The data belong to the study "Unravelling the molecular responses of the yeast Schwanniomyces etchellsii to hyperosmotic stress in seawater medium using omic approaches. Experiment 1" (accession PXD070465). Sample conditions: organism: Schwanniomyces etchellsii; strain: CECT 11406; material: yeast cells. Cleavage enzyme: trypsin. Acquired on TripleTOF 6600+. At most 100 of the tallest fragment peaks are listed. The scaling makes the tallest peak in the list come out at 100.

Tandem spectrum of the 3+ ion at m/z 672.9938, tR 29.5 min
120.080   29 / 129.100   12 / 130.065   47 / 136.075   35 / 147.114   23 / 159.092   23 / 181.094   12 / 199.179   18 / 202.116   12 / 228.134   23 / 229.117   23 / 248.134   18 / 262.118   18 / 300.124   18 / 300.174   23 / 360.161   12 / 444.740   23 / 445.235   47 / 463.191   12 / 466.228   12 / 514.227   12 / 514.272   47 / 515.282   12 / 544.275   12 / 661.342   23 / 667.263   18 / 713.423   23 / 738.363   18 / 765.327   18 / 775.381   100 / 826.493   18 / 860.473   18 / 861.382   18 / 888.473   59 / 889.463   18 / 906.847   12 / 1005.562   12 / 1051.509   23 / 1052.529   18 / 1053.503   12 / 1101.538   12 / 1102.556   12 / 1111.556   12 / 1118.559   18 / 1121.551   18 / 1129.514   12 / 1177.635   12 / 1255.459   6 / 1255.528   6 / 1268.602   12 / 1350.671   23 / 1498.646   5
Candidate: RGSVNFNIYSETFGPTEV - 90%
Mods: none | Molecular formula: C90H133N23O30 | Mass error: +0.3 ppm | Share of listed intensity explained: 44%
Labelled peaks: 120.080: immonium F | 136.075: immonium Y | 228.134: int NI | 229.117: y2-H2O | 262.118: int NF | 444.740: b8++ | 445.235: y4 | 514.272: b5 | 661.342: b6 | 775.381: b7 | 860.473: a8 | 888.473: b8 | 1121.551: b10-NH3 | 1129.514: y10